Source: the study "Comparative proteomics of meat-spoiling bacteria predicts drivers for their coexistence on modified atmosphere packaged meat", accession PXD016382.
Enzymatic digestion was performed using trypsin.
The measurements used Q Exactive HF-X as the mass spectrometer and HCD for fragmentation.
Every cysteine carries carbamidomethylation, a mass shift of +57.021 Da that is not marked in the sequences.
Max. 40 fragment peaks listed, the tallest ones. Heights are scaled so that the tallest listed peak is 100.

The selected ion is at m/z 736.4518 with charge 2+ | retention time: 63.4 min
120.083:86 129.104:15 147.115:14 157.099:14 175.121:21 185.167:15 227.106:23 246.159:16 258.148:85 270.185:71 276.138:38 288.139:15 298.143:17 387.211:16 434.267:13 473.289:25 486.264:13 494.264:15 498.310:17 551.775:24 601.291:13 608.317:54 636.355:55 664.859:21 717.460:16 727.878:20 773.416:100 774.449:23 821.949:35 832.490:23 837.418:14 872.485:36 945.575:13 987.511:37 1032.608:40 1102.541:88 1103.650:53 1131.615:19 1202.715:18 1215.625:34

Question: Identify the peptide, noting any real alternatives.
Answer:
* GVLVASLDGILTSVK	firm, 99%

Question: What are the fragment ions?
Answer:
a2: 129.104
y1: 147.115
b2: 157.099
internal VAS: 258.148
b3: 270.185
y4: 434.267
y9++: 473.289
y7: 717.460
y8: 832.490
y9: 945.575
y10: 1032.608
y11: 1103.650
y12: 1202.715

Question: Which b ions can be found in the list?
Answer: b2 and b3.

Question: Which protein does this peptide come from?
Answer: DNA polymerase III subunit alpha (dnaE, A0AAW9JV80, Carnobacterium maltaromaticum), residues 867 to 881.

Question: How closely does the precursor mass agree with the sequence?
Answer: The m/z should be 736.4401 in theory, so the error is +15.8 ppm.

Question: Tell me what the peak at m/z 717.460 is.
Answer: Ion: y7. m/z: 717.460. Corresponds to the last 7 residues (GILTSVK), charge 1+.